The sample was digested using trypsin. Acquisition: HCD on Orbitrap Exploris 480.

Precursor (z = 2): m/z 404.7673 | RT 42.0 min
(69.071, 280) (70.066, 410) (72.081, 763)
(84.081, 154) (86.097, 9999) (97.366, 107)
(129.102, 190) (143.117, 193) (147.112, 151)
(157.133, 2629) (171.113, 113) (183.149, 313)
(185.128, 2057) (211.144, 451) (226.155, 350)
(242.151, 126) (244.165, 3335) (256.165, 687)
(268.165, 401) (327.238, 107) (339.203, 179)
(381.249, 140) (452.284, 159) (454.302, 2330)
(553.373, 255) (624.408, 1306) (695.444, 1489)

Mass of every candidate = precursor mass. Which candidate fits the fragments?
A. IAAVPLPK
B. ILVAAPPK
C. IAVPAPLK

Option A. In terms of matched b and y ions, the counts are 9 for A, 4 for B and 6 for C.

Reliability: confident, 99%
Annotated peaks:
y1 147.112
y2 244.165
y4 454.302
y5 553.373
y6 624.408
y7 695.444
b2 185.128
b3 256.165
b5 452.284
y1-H2O 129.102
y2-H2O 226.155
a2 157.133
internal-AV-CO 143.117
internal-AV 171.113
internal-PL-CO 183.149
internal-PL 211.144
internal-AAV 242.151
internal-AVP 268.165
internal-AAVP 339.203
internal-AVPL 381.249
Imm-P 70.066
Imm-V 72.081
Imm-K-NH3 84.081
Imm-L/I 86.097